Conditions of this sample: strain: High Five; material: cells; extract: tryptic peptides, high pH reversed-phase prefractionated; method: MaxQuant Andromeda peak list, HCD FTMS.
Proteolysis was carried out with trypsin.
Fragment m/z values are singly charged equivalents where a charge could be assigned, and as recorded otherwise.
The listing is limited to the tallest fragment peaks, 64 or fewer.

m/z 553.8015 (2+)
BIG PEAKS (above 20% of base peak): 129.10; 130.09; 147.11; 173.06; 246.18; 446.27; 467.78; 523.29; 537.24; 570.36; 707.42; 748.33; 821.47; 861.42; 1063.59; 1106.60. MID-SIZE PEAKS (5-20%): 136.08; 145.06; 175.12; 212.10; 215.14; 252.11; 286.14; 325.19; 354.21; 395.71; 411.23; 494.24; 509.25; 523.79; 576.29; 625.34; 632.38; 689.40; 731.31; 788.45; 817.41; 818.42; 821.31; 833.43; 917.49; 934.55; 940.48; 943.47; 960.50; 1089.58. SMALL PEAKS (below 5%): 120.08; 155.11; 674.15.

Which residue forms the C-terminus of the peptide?
Lysine, K.

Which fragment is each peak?
147.11 (y1 +K); 246.18 (y2 +V); 570.36 (y5 +PNI); 707.42 (y6 +H); 354.21 (y6^2); 821.47 (y7 +N); 411.23 (y7^2); 934.55 (y8 +L); 467.78 (y8^2); 173.06 (b1 +(+43.01)-E); 286.14 (b2 +L); 537.24 (b4 +NH); 748.33 (b6 +PN); 861.42 (b7 +I); 960.50 (b8 +V); 129.10 (y1-18); 130.09 (y1-17); 731.31 (b6-17); 943.47 (b8-17); 145.06 (a1); 509.25 (a4); 833.43 (a7); 1106.60 (prec); 212.10 (internal-PN); 252.11 (internal-NH); 325.19 (internal-PNI)

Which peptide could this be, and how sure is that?
(+43.01)-ELNHPNIVK (prob. 0.90)

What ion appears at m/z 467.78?
The identity of the m/z 467.78 peak is y8^2: the last 8 residues (LNHPNIVK), charge 2+.

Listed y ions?
y1, y2, y5, y6, y7 and y8.

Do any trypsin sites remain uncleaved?
It has none.